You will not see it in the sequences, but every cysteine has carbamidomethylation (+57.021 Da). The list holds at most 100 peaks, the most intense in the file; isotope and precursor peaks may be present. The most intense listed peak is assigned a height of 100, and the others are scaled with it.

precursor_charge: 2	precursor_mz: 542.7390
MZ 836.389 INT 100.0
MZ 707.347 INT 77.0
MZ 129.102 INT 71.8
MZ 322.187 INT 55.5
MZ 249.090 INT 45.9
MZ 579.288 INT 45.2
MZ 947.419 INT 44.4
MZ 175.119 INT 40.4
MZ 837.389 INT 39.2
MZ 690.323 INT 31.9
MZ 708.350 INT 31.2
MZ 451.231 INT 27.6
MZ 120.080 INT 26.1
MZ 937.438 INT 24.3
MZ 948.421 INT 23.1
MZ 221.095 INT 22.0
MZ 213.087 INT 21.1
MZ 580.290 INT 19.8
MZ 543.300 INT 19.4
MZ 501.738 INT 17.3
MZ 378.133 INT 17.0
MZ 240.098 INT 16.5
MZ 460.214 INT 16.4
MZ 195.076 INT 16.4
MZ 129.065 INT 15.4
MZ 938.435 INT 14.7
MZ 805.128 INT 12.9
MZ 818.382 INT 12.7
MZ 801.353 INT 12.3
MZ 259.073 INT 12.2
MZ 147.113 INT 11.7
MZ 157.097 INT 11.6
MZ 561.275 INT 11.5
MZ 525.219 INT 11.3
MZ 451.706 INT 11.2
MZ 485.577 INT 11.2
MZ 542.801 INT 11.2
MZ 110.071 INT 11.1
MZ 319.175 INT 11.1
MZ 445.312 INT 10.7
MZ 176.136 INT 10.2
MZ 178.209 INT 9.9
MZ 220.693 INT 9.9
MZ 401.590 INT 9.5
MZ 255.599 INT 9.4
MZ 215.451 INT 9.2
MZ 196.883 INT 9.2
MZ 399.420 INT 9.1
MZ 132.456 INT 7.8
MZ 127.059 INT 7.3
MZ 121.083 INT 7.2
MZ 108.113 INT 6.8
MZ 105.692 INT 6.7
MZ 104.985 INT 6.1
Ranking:
1) M(ox)TEQQEFR: 99%
Formula: C44H69N13O17S
Precursor error: -1.9 ppm
Matched intensity: 57%
Bonds covered: 7 of 7
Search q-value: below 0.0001
Protein: Uncharacterized protein (Fjoh_1230, A5FKK4)
Residues: 122-129
Taxon: Flavobacterium johnsoniae
Residues whose order the peaks leave open: none
Fragment annotation: 175.119 (y1), 322.187 (y2), 451.231 (y3), 579.288 (y4), 707.347 (y5), 836.389 (y6), 937.438 (y7), 249.090 (b2), 378.133 (b3), 561.275 (y4-H2O), 690.323 (y5-NH3), 818.382 (y6-H2O), 460.214 (y7-H2O++), 221.095 (a2), 120.080 (imm(F)), 121.083 (imm(F) isotope), 580.290 (y4 isotope), 708.350 (y5 isotope), 837.389 (y6 isotope), 938.435 (y7 isotope)

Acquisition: Organism of origin: Flavobacterium johnsoniae UW101. Proteolysis was carried out with trypsin. Instrument: Orbitrap Fusion Lumos.